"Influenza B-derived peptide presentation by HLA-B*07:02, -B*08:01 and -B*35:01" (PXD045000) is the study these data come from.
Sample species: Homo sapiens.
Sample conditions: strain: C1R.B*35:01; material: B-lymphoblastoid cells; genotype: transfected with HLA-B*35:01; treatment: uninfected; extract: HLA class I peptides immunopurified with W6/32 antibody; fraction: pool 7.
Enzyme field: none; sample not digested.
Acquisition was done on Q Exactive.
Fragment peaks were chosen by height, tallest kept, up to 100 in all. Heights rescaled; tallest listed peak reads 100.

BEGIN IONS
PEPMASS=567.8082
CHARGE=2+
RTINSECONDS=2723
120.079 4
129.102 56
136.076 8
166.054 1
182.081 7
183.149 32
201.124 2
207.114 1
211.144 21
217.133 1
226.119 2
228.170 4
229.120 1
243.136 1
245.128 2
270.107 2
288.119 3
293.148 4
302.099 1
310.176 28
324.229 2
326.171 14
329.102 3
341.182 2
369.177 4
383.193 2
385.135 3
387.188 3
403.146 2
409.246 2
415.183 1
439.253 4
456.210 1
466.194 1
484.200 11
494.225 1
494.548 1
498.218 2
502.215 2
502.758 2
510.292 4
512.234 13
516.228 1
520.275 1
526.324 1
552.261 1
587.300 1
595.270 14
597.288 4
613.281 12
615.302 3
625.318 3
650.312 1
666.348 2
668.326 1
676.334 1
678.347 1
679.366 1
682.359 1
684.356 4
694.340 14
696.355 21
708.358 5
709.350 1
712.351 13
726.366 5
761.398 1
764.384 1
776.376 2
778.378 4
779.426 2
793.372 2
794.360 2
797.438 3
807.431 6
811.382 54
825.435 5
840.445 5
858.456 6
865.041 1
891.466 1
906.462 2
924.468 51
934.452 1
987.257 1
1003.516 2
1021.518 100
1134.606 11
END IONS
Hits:
1. LPLDGETVKY [99%]
Precursor error: +4.4 ppm | Intensity explained: 69% | Bond coverage: 8 of 9 | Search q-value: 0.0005 | Source protein: Ral GTPase-activating protein subunit beta (RALGAPB, Q86X10) | Protein positions: 76-85 | Taxon: Homo sapiens
Peak assignments:
182.08	y1+
310.18	y2+
409.25	y3+
510.29	y4+
696.36	y6+
811.38	y7+
924.47	y8+
1021.52	y9+
211.14	b2+
324.23	b3+
439.25	b4+
625.32	b6+
726.37	b7+
825.44	b8+
293.15	y2-NH3+
678.35	y6-H2O+
793.37	y7-H2O+
794.36	y7-NH3+
906.46	y8-H2O+
1003.52	y9-H2O+
708.36	b7-H2O+
807.43	b8-H2O+
183.15	a2+
797.44	a8+
1134.61	precursor+
201.12	int(TV)
228.17	int(VK)
229.12	int(LD)
270.11	int(GET-H2O)
288.12	int(GET)
302.10	int(DGE)
326.17	int(PLD)
383.19	int(PLDG)
387.19	int(GETV)
403.15	int(DGET)
415.18	int(LDGE)
512.23	int(PLDGE)
613.28	int(PLDGET)
136.08	imm Y